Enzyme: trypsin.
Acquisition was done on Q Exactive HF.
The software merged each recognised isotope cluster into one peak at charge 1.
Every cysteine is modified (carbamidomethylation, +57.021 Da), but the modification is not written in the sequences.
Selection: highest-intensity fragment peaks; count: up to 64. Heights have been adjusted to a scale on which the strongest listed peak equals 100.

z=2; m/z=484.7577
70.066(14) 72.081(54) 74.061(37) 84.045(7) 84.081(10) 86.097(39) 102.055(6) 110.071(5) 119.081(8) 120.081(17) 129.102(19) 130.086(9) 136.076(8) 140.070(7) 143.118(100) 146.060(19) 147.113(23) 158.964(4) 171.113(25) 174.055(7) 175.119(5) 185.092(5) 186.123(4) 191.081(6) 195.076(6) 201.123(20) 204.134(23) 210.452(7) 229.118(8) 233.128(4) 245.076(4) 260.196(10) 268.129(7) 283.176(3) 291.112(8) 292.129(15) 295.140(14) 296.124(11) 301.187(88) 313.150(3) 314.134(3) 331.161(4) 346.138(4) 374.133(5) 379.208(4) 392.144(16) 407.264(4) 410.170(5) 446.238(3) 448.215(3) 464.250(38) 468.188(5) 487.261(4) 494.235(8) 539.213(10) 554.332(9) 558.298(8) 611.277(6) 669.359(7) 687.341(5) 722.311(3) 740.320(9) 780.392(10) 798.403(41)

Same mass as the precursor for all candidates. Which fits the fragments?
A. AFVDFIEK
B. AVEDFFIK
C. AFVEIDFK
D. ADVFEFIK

B = AVEDFFIK.

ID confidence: 99%
Peak annotations:
72.081 imm. V
84.045 imm. E-H2O
84.081 imm. K-NH3
86.097 imm. L/I
102.055 imm. E
120.081 imm. F
129.102 y1-H2O
130.086 y1-NH3
143.118 a2
147.113 y1
171.113 b2
260.196 y2
374.133 EDF-H2O internal
392.144 EDF internal
407.264 y3
410.170 DFF internal
539.213 EDFF internal
554.332 y4
669.359 y5
780.392 y6-H2O
798.403 y6